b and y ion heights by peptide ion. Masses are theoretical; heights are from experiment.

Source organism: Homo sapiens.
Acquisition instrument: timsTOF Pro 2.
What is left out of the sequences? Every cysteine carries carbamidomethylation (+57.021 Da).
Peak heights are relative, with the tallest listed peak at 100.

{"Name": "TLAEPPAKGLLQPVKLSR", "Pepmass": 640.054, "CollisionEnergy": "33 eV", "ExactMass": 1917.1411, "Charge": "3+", "ions": [[215.139,41,"b2"],[286.176,10,"b3"],[301.703,31,"y5²⁺"],[350.229,51,"y6²⁺"],[375.235,18,"y3"],[503.330,30,"y4"],[602.398,43,"y5"],[619.901,52,"y11²⁺"],[655.419,61,"y12²⁺"],[699.451,43,"y6"],[703.946,90,"y13²⁺"],[752.472,100,"y14²⁺"],[816.993,40,"y15²⁺"],[827.510,39,"y7"],[852.512,27,"y16²⁺"],[940.594,41,"y8"],[1053.678,23,"y9"],[1110.699,35,"y10"],[1309.831,9,"y12"],[1406.884,11,"y13"]]}

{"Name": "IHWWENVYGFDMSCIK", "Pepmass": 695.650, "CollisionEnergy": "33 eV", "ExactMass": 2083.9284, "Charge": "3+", "ions": [[376.679,30,"b5²⁺"],[420.228,27,"y3"],[433.701,31,"b6²⁺"],[437.230,58,"b3"],[450.701,100,"y7²⁺"],[483.235,60,"b7²⁺"],[507.260,38,"y4"],[560.744,56,"y9²⁺"],[623.309,12,"b4"],[638.300,95,"y5"],[752.352,45,"b5"],[753.327,71,"y6"],[866.394,64,"b6"],[900.395,55,"y7"],[957.417,70,"y8"],[965.463,85,"b7"],[1120.480,38,"y9"],[1128.526,15,"b8"],[1185.548,52,"b9"],[1219.549,40,"y10"]]}

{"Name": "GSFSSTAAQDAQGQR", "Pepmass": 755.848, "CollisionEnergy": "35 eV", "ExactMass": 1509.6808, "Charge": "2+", "ions": [[360.199,26,"y3"],[379.161,26,"b4"],[466.193,14,"b5"],[488.258,57,"y4"],[559.295,56,"y5"],[638.278,30,"b7"],[674.322,30,"y6"],[709.315,13,"b8"],[802.380,68,"y7"],[837.374,14,"b9"],[873.417,100,"y8"],[944.454,27,"y9"],[952.401,13,"b10"],[1045.502,31,"y10"],[1132.534,31,"y11"],[1219.566,57,"y12"]]}

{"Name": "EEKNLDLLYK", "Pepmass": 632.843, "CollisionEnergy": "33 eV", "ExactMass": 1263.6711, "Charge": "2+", "ions": [[310.176,50,"y2"],[423.260,50,"y3"],[501.230,37,"b4"],[536.344,100,"y4"],[651.371,81,"y5"],[729.341,18,"b6"],[764.455,32,"y6"],[842.425,21,"b7"],[878.498,63,"y7"],[955.509,16,"b8"],[1006.593,44,"y8"]]}

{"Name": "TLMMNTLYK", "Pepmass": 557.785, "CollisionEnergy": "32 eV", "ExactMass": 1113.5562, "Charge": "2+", "ions": [[346.180,25,"b3"],[423.260,18,"y3"],[524.308,44,"y4"],[638.351,70,"y5"],[769.391,100,"y6"],[900.432,40,"y7"]]}

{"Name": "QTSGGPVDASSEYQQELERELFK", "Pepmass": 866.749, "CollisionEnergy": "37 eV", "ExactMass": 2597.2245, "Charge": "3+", "ions": [[230.114,34,"b2"],[317.146,62,"b3"],[431.188,10,"b5"],[596.322,34,"y9²⁺"],[627.310,60,"b7"],[660.351,22,"y10²⁺"],[692.409,47,"y5"],[741.883,51,"y11²⁺"],[742.337,67,"b8"],[813.374,20,"b9"],[849.920,48,"y13²⁺"],[893.436,62,"y14²⁺"],[928.955,100,"y15²⁺"],[986.468,88,"y16²⁺"],[1036.003,45,"y17²⁺"],[1063.578,10,"y8"],[1084.529,62,"y18²⁺"],[1113.040,80,"y19²⁺"],[1141.550,44,"y20²⁺"],[1153.033,28,"b21²⁺"],[1185.066,11,"y21²⁺"],[1191.637,10,"y9"],[1226.567,43,"b22²⁺"],[1235.590,34,"y22²⁺"],[1319.695,46,"y10"]]}

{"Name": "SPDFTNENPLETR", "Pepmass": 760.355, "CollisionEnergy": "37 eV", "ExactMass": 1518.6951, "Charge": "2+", "ions": [[276.167,38,"y2"],[300.119,30,"b3"],[405.209,11,"y3"],[447.187,23,"b4"],[518.293,14,"y4"],[548.235,14,"b5"],[615.346,100,"y5"],[662.278,4,"b6"],[729.389,27,"y6"],[791.321,22,"b7"],[858.432,23,"y7"],[972.474,25,"y8"],[1073.522,41,"y9"],[1115.500,5,"b10"],[1220.591,21,"y10"],[1335.618,12,"y11"],[1345.591,5,"b12"],[1432.670,11,"y12"]]}